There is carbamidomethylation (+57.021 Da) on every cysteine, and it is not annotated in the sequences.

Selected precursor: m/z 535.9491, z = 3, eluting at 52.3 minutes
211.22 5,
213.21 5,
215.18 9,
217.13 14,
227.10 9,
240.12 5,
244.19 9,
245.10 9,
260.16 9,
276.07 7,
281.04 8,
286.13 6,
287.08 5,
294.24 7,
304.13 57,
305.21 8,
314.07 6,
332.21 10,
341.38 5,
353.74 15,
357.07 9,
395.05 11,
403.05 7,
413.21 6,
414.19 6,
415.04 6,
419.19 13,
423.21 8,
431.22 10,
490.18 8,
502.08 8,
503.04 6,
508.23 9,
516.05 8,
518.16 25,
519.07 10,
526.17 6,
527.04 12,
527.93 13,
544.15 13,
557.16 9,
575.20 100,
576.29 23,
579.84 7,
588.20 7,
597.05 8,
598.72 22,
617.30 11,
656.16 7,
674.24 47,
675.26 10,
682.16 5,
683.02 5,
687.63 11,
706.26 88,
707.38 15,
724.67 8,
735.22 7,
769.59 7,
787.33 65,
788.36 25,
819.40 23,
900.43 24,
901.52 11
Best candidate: KDPFSVLIMGVDER
Match confidence: firm
PTMs: none | Calculated mass: 1604.8232 Da | Precursor error: +1.4 ppm | Explained intensity: 58% | Backbone bonds with an ion: 7 of 13 | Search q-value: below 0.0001 | Precursor neutral mass: 1604.825 Da | Stretches of unproven order: K1-D2, P3-V6, M9-G10, E13-R14
What each peak is: 575.20 (y5 or b5) | 706.26 (y6) | 787.33 (b7) | 304.13 (y2) | 674.24 (b6) | 788.36 (b7+i) | 518.16 (y4) | 900.43 (b8) | 819.40 (y7) | 707.38 (y6+i) | 353.74 (y6²⁺) | 419.19 (y3) | 901.52 (b8+i) | 519.07 (y4+i) | 675.26 (b6+i) | 557.16 (b5-H2O or y5-H2O) | 244.19 (b2) | 286.13 (y2-H2O)

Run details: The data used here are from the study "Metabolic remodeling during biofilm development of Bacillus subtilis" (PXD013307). Sample species: Bacillus subtilis subsp. subtilis NCIB 3610 = ATCC 6051 = DSM 10. Sample details: strain: NCIB 3610; material: pellicle biofilm cells; time: 28 h. Digestion enzyme: trypsin. MS/MS fragmentation: HCD. Fragment tolerance: 0.5 m/z.